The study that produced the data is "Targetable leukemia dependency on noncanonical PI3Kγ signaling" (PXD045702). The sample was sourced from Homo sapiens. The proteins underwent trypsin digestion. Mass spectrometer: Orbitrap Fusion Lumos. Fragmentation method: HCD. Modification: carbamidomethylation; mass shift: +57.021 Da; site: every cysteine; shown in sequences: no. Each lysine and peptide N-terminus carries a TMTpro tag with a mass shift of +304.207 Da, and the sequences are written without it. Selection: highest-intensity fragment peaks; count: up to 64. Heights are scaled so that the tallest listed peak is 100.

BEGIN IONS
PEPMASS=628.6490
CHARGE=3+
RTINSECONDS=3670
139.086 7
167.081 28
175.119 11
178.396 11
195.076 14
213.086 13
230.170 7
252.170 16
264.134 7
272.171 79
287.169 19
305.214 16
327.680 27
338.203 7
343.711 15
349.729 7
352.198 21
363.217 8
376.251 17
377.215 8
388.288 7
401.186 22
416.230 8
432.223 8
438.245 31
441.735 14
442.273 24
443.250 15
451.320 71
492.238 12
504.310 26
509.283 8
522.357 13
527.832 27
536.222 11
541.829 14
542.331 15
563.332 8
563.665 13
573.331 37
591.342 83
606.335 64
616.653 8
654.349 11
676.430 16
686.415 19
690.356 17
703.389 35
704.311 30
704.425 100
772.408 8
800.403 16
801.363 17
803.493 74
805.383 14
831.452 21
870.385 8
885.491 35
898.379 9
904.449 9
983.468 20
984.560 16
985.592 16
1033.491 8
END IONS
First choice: AQSLVIS[Phospho]PPAPS[Phospho]PR
Posterior probability: 99%
PTMs: phosphorylation on S7 and phosphorylation on S12
Formula: C71[13C]7H133N19[15N]2O28P2
Error: -1.5 ppm
Cleavages seen: 10 of 13
Protein match: Proliferation marker protein Ki-67 (MKI67, P46013)
Protein positions: 573-586
Measured neutral mass: 1882.925 Da
Residues the ladder does not order: I6-S7, P9-A10, P11-S12
Annotated peaks:
y_1 175.119
y_2 272.171
tag ion 305.214
y_7-H3PO4++ 352.198
b_1 376.251
y_7++ 401.186
y_4-H3PO4 438.245
y_9-H3PO4++ 492.238
b_2 504.310
y_5-H3PO4 509.283
y_4 536.222
b_3-H2O 573.331
b_3 591.342
y_6-H3PO4 606.335
a_4 676.430
b_4-H2O 686.415
y_7-H3PO4 703.389
y_6 704.311
b_4 704.425
y_7 801.363
b_5 803.493
y_8-H3PO4 870.385
y_9-H3PO4 983.468
b_7-H3PO4 985.592